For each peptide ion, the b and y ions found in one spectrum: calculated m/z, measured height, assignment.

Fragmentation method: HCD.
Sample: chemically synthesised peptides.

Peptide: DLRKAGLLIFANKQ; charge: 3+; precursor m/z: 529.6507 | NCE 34
[147.076:43] <y1>
[195.111:1] <y3^2>
[229.118:5] <b2>
[275.171:27] <y2>
[304.164:8] <y5^2>
[321.190:2] <b6^2>
[360.706:3] <y6^2>
[377.732:16] <b7^2>
[385.219:5] <b3>
[389.214:23] <y3>
[434.274:53] <b8^2>
[460.251:41] <y4>
[490.816:21] <b9^2>
[513.314:5] <b4>
[564.350:7] <b10^2>
[584.352:8] <b5>
[599.869:3] <b11^2>
[607.320:100] <y5>
[641.373:11] <b6>
[656.890:4] <b12^2>
[720.404:34] <y6>
[720.938:5] <b13^2>
[754.457:40] <b7>
[833.488:8] <y7>
[867.541:44] <b8>
[980.625:12] <b9>
[1127.693:1] <b10>
[1198.731:3] <b11>
[1312.774:3] <b12>

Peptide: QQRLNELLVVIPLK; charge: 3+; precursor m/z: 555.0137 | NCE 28
[147.113:11] <y1>
[257.124:2] <b2>
[260.197:3] <y2>
[320.680:3] <b5^2>
[334.739:9] <y6^2>
[357.250:92] <y3>
[385.201:53] <b6^2>
[391.281:5] <y7^2>
[413.226:1] <b3>
[441.743:47] <b7^2>
[447.823:1] <y8^2>
[470.334:27] <y4>
[498.285:22] <b8^2>
[526.310:4] <b4>
[547.819:13] <b9^2>
[569.402:66] <y5>
[597.354:4] <b10^2>
[640.353:4] <b5>
[668.471:100] <y6>
[703.958:5] <y12^2>
[767.988:4] <y13^2>
[769.395:45] <b6>
[781.555:72] <y7>
[882.479:37] <b7>
[894.639:7] <y8>
[995.563:17] <b8>
[1023.681:2] <y9>
[1094.632:3] <b9>

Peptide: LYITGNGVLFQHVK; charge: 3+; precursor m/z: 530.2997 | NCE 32
[147.113:19] <y1>
[246.181:17] <y2>
[277.155:100] <b2>
[329.687:4] <y5^2>
[383.240:33] <y3>
[386.229:11] <y6^2>
[390.239:4] <b3>
[435.763:3] <y7^2>
[464.274:7] <y8^2>
[491.286:3] <b4>
[511.299:21] <y4>
[521.296:10] <y9^2>
[548.308:1] <b5>
[549.806:22] <y10^2>
[600.330:55] <y11^2>
[656.872:29] <y12^2>
[658.367:53] <y5>
[662.351:1] <b6>
[719.372:5] <b7>
[738.404:6] <y13^2>
[771.451:78] <y6>
[818.441:1] <b8>
[870.520:10] <y7>
[927.541:19] <y8>
[1041.584:6] <y9>
[1098.605:24] <y10>
[1199.653:16] <y11>

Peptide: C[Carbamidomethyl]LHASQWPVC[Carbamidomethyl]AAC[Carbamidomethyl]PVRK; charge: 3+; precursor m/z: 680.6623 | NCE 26
[147.113:32] <y1>
[303.214:9] <y2>
[401.224:9] <y7^2>
[411.181:13] <b3>
[442.198:28] <b7^2>
[481.239:31] <y8^2>
[490.724:52] <b8^2>
[499.335:40] <y4>
[579.300:63] <y10^2>
[659.366:33] <y5>
[672.339:100] <y11^2>
[697.309:39] <b6>
[730.403:31] <y6>
[779.885:34] <y13^2>
[801.440:37] <y7>
[815.403:44] <y14^2>
[883.388:84] <b7>
[883.932:44] <y15^2>
[961.471:79] <y8>
[1060.539:11] <y9>
[1079.509:28] <b9>
[1157.592:16] <y10>

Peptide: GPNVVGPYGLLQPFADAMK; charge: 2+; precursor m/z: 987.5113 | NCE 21
[368.193:45] <b4>
[467.261:73] <b5>
[524.283:36] <b6>
[779.376:64] <y7>
[784.399:9] <b8>
[803.919:9] <y15^2>
[907.434:18] <y8>
[954.504:9] <b10>
[1020.518:18] <y9>
[1067.588:18] <b11>
[1190.624:18] <y11>
[1195.647:45] <b12>
[1450.740:55] <y13>
[1507.761:100] <y14>
[1606.830:27] <y15>

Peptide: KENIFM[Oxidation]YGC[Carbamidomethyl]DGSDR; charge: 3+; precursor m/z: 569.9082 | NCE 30
[175.119:27] <y1>
[243.140:2] <b4^2>
[258.145:6] <b2>
[275.117:2] <y5^2>
[290.146:5] <y2>
[316.674:25] <b5^2>
[355.132:14] <y6^2>
[372.188:7] <b3>
[377.178:9] <y3>
[383.643:3] <y7^2>
[390.191:32] <b6^2>
[434.199:92] <y4>
[465.175:7] <y8^2>
[471.723:1] <b7^2>
[485.272:65] <b4>
[500.234:3] <b8^2>
[538.692:7] <y9^2>
[549.226:92] <y5>
[612.226:5] <y10^2>
[632.340:67] <b5>
[709.257:84] <y6>
[766.278:100] <y7>
[779.376:49] <b6>
[929.342:66] <y8>
[942.439:6] <b7>
[999.460:8] <b8>
[1076.377:4] <y9>

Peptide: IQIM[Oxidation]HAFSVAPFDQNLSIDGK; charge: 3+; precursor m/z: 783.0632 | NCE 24
[147.113:2] <y1>
[204.134:7] <y2>
[242.150:5] <b2>
[319.161:11] <y3>
[429.221:3] <b7^2>
[432.245:2] <y4>
[472.737:11] <b8^2>
[519.277:10] <y5>
[522.271:9] <b9^2>
[557.789:9] <b10^2>
[606.316:2] <b11^2>
[617.309:100] <y11^2>
[632.361:4] <y6>
[639.328:1] <b5>
[652.828:21] <y12^2>
[710.365:3] <b6>
[746.404:7] <y7>
[857.434:8] <b7>
[858.414:6] <b15^2>
[874.463:6] <y8>
[914.956:2] <b16^2>
[944.466:11] <b8>
[989.490:13] <y9>
[1043.534:11] <b9>
[1053.520:3] <y19^2>
[1114.571:42] <b10>
[1136.558:10] <y10>
[1233.611:59] <y11>
[1304.648:5] <y12>

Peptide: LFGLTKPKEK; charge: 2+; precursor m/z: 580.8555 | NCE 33
[147.113:55] <y1>
[261.160:25] <b2>
[276.155:9] <y2>
[318.181:37] <b3>
[365.727:2] <y6^2>
[404.250:4] <y3>
[422.269:4] <y7^2>
[431.265:2] <b4>
[450.779:30] <y8^2>
[501.303:83] <y4>
[524.313:43] <y9^2>
[629.398:18] <y5>
[730.446:41] <y6>
[843.530:14] <y7>
[900.551:100] <y8>
[1047.620:17] <y9>

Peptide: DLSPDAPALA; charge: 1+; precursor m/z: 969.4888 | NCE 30
[203.139:18] <y2>
[229.118:9] <b2>
[274.176:5] <y3>
[316.150:14] <b3>
[371.229:100] <y4>
[413.203:2] <b4>
[442.266:13] <y5>
[528.230:3] <b5>
[599.267:17] <b6>
[654.346:24] <y7>
[696.320:3] <b7>
[741.378:5] <y8>
[767.357:8] <b8>
[880.441:4] <b9>

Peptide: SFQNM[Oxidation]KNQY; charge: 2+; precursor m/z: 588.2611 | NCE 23
[182.081:13] <y1>
[235.108:22] <b2>
[310.140:10] <y2>
[363.166:14] <b3>
[424.183:4] <y3>
[433.695:13] <b7^2>
[471.211:52] <y7^2>
[477.209:5] <b4>
[497.724:100] <b8^2>
[544.745:7] <y8^2>
[552.278:11] <y4>
[624.245:9] <b5>
[699.313:9] <y5>
[752.340:6] <b6>
[813.356:35] <y6>
[866.383:18] <b7>
[941.415:18] <y7>
[994.441:10] <b8>

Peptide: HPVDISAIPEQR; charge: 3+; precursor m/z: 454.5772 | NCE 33
[175.119:7] <y1>
[235.119:12] <b2>
[265.140:28] <y4^2>
[303.178:24] <y2>
[334.187:2] <b3>
[432.220:12] <y3>
[449.214:8] <b4>
[529.273:100] <y4>
[530.277:22] <b10^2>
[562.298:5] <b5>
[642.357:3] <y5>
[649.330:8] <b6>
[713.394:3] <y6>
[720.367:24] <b7>

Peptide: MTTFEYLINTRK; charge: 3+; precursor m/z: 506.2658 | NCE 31
[147.113:2] <y1>
[233.095:29] <b2>
[259.656:3] <y4^2>
[303.214:3] <y2>
[316.198:10] <y5^2>
[334.143:1] <b3>
[372.740:7] <y6^2>
[404.262:13] <y3>
[454.272:25] <y7^2>
[518.305:90] <y4>
[518.793:32] <y8^2>
[592.327:88] <y9^2>
[610.254:4] <b5>
[631.389:100] <y5>
[642.851:98] <y10^2>
[693.375:85] <y11^2>
[744.473:66] <y6>
[773.317:2] <b6>
[907.536:66] <y7>
[1036.579:47] <y8>
[1183.647:15] <y9>